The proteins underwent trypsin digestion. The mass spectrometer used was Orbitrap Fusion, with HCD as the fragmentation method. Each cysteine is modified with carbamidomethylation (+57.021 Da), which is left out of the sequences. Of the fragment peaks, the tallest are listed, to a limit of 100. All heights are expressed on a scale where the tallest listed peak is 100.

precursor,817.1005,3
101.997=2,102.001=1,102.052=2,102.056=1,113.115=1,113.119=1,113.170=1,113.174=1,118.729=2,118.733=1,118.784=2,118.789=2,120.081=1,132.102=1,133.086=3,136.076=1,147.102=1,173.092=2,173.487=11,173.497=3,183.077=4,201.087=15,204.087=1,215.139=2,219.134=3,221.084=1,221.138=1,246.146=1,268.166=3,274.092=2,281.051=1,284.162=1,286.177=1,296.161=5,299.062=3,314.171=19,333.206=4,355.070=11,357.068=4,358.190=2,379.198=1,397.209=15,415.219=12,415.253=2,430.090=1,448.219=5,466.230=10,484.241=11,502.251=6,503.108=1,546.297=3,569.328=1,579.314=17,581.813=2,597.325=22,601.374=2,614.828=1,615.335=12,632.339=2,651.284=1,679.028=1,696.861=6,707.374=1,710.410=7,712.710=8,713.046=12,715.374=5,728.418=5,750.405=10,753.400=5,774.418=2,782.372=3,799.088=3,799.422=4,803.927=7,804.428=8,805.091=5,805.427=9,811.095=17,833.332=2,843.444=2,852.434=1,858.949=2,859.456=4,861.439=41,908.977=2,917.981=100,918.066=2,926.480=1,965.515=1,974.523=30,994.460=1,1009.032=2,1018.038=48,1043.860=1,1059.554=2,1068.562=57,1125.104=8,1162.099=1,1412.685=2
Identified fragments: [(102.06, "a1"), (120.08, "Imm-F"), (173.09, "a2"), (183.08, "b2-H2O"), (201.09, "b2"), (215.14, "int IT"), (286.18, "a3"), (296.16, "b3-H2O"), (314.17, "b3"), (358.19, "y7²⁺"), (397.21, "b4-H2O"), (415.22, "b4"), (415.25, "int ITSI"), (484.24, "b5-H2O"), (502.25, "b5"), (546.30, "y10²⁺"), (581.81, "y11²⁺"), (597.33, "b6-H2O"), (615.34, "b6"), (632.34, "y12²⁺"), (696.86, "y13²⁺"), (710.41, "b7-H2O"), (712.71, "y20³⁺"), (713.05, "y20³⁺ iso1"), (715.37, "y7"), (728.42, "b7"), (750.41, "y21³⁺"), (753.40, "y14²⁺"), (803.93, "y15²⁺"), (804.43, "y15²⁺ iso1"), (811.10, "precursor-H2O³⁺"), (843.44, "b8"), (852.43, "y16-H2O²⁺"), (858.95, "b16-H2O²⁺"), (859.46, "b16-NH3²⁺"), (861.44, "y16²⁺"), (908.98, "y17-H2O²⁺"), (917.98, "y17²⁺"), (926.48, "b9-H2O"), (965.52, "y18-H2O²⁺"), (974.52, "y18²⁺"), (1009.03, "y19-H2O²⁺"), (1018.04, "y19²⁺"), (1059.55, "y20-H2O²⁺"), (1068.56, "y20²⁺"), (1125.10, "y21²⁺")]
Top hit: EAITSIIDTLETATFKPAGDISR
Confidence in the match: 99%
PTMs: none | Calculated mass: 2448.2748 Da | Precursor mass error: +2.0 ppm | Cleavages seen: 13 of 22 | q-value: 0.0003 | Observed mass: 2448.280 Da